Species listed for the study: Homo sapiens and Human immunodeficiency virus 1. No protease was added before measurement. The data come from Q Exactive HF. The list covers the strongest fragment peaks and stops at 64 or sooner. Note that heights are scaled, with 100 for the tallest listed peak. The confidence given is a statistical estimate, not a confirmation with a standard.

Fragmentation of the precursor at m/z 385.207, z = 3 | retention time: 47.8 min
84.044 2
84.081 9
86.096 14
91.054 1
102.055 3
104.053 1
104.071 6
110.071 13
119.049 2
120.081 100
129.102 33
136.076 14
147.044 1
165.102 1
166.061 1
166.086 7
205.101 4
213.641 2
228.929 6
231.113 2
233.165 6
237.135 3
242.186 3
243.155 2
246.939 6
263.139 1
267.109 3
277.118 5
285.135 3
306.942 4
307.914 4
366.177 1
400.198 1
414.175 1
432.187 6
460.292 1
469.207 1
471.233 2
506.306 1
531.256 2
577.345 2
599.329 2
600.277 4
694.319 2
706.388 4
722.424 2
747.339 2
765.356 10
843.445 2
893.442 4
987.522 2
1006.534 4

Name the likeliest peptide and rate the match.
FLKAYVHEF [99%]

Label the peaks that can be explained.
166.086 -> y1, 432.187 -> y3, 531.256 -> y4, 694.319 -> y5, 765.356 -> y6, 1006.534 -> y8, 460.292 -> b4, 722.424 -> b6, 277.118 -> y2-H2O, 414.175 -> y3-H2O, 747.339 -> y6-H2O, 233.165 -> a2, 237.135 -> internal VH, 242.186 -> internal LK, 263.139 -> internal YV, 267.109 -> internal HE, 366.177 -> internal VHE, 400.198 -> internal YVH, 471.233 -> internal AYVH, 84.044 -> Imm-E-H2O, 84.081 -> Imm-K-NH3, 86.096 -> Imm-L/I, 102.055 -> Imm-E, 110.071 -> Imm-H, 120.081 -> Imm-F, 136.076 -> Imm-Y

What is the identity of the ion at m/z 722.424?
mz=722.424; ion=b6; description=the first 6 residues (FLKAYV), charge 1+

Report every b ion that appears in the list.
b4 and b6.